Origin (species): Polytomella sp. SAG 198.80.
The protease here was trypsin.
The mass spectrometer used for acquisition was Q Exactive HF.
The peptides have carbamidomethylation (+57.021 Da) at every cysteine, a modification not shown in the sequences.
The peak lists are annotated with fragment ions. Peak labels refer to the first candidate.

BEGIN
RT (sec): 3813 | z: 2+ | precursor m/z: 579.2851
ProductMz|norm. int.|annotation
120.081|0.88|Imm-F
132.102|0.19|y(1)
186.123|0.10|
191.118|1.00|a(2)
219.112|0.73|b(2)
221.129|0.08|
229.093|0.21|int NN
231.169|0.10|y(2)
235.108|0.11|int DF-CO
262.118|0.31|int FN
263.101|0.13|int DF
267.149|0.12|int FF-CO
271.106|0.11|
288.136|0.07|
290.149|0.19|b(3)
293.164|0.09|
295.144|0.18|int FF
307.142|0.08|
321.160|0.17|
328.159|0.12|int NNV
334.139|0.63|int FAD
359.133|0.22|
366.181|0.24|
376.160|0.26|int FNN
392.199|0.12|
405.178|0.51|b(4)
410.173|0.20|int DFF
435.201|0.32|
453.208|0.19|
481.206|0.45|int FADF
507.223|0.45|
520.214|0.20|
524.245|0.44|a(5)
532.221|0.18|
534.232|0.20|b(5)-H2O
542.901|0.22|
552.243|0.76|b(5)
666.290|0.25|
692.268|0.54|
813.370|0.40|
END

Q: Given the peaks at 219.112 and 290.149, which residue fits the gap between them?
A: Observed 71.037, residue mass 71.037, matched to alanine (A).

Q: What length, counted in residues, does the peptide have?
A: The peptide has 10 residues.

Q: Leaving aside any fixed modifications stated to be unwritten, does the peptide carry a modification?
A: Negative.

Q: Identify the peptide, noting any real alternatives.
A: AFADFFNNVL
Estimated confidence: 99%
Alternative assignments: none found

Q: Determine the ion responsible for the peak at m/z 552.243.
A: At m/z 552.243 the ion is b(5), which denotes the first 5 residues (AFADF), charge 1+.

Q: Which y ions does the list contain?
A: y1 and y2.

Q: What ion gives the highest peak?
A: The signal at m/z 191.118 corresponds to a(2), namely the first 2 residues (AF), charge 1+, minus CO.

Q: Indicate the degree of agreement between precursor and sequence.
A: That is an error of +0.3 ppm, since the calculated m/z is 579.2849.